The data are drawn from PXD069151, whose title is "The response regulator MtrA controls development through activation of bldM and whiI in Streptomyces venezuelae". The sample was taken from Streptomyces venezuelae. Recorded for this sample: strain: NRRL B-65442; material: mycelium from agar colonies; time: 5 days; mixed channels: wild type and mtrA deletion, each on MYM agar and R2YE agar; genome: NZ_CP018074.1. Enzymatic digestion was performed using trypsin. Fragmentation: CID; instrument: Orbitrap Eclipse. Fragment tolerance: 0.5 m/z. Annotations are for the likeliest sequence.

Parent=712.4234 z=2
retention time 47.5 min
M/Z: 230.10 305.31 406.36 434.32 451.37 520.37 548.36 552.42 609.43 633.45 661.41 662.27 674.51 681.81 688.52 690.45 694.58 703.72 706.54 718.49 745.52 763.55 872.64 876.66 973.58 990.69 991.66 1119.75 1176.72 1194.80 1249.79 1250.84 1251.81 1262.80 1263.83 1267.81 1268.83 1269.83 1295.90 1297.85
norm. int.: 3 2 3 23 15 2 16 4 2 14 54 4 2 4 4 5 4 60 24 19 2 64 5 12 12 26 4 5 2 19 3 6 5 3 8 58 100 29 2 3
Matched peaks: a_1 at 406.36, b_1 at 434.32, y_1 at 451.37, a_2 at 520.37, b_2 at 548.36, y_2 at 552.42, y_3 at 609.43, a_3 at 633.45, b_3 at 661.41, b_3 isotope at 662.27, y_4-H2O at 688.52, a_4 at 690.45, prec-H2O^2+ at 703.72, y_4 at 706.54, b_4 at 718.49, y_5-H2O at 745.52, y_5 at 763.55, b_6 at 872.64, y_6 at 876.66, b_7 at 973.58, y_7 at 990.69, y_7 isotope at 991.66
Potential peptides:
#1 [TMTpro]-ENIGPGTK[TMTpro], probability 99%
Molecular formula: C50[13C]14H108N12[15N]4O19; Theoretical neutral mass: 1422.8328 Da; Precursor mass error: -0.4 ppm; Intensity explained: 59%; Precursor neutral mass: 1422.832 Da; Residues whose order the peaks leave open: none